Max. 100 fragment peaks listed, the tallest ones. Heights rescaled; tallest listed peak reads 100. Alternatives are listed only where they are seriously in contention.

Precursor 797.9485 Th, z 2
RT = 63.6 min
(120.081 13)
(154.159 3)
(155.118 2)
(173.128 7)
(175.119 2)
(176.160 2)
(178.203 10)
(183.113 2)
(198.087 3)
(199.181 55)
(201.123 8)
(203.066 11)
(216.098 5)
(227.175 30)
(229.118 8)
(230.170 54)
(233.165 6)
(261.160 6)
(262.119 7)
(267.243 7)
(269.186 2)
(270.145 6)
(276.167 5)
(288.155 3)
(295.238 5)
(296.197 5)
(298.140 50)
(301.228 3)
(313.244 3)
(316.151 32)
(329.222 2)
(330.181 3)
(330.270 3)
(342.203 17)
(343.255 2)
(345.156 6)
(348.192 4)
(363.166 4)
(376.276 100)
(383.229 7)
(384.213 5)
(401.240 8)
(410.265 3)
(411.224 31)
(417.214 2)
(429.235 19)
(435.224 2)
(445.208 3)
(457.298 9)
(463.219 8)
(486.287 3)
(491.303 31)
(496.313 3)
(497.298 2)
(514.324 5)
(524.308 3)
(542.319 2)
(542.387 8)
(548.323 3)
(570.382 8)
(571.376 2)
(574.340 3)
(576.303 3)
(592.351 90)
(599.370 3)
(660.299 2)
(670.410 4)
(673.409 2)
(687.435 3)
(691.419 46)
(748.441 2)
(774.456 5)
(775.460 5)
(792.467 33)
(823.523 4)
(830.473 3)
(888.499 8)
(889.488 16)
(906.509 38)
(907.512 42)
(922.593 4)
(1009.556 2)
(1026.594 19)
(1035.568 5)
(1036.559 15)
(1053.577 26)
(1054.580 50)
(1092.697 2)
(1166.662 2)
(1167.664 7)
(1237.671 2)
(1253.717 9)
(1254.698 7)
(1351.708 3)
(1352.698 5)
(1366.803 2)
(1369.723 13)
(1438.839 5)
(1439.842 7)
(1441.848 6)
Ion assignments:
376.28 → y1+
491.30 → y2+
592.35 → y3+
691.42 → y4+
792.47 → y5+
906.51 → y6+
1053.58 → y7+
1166.66 → y8+
227.18 → b2+
342.20 → b3+
429.24 → b4+
542.32 → b5+
574.34 → y3-H2O+
673.41 → y4-H2O+
774.46 → y5-H2O+
888.50 → y6-H2O+
889.49 → y6-NH3+
1035.57 → y7-H2O+
1036.56 → y7-NH3+
411.22 → b4-H2O+
524.31 → b5-H2O+
199.18 → a2+
401.24 → a4+
514.32 → a5+
173.13 → SL-CO internal
183.11 → SL-H2O internal
198.09 → NT-H2O internal
201.12 → SL internal
203.07 → DS internal
216.10 → NT internal
229.12 → ID internal
233.17 → LF-CO internal
261.16 → LF internal
262.12 → FN internal
298.14 → IDS-H2O internal
316.15 → IDS internal
330.18 → SLF-H2O internal
345.16 → FNT-H2O internal
348.19 → SLF internal
363.17 → FNT internal
463.22 → DSLF internal
120.08 → Imm-F
230.17 → intact tag
907.51 → y6+ isotope
Potential peptides:
1. IIDSLFNTVTDK[+229.1629] [0.99]
PTMs: a TMT 6/10/11-plex tag on K12 | Molecular formula: C69[13C]4H120N15[15N]O23 | Theoretical neutral mass: 1593.8817 Da | Precursor error: +0.5 ppm | Explained intensity: 74% | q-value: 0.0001 | Protein: UDP-glucose 6-dehydrogenase (Ugdh, O70475) | Residues the ladder does not order: none

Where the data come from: Taxon: Mus musculus. The sample: run type: fraction series; material: liver; genotype: Hlcs floxed; time: 24 h fasted; tmt mix: eGFP-injected control and iCre-injected Hlcs liver knockout; fraction: 9. Peptides were generated by digestion with trypsin. Spectra were acquired by HCD fragmentation; the instrument was Orbitrap Fusion Lumos.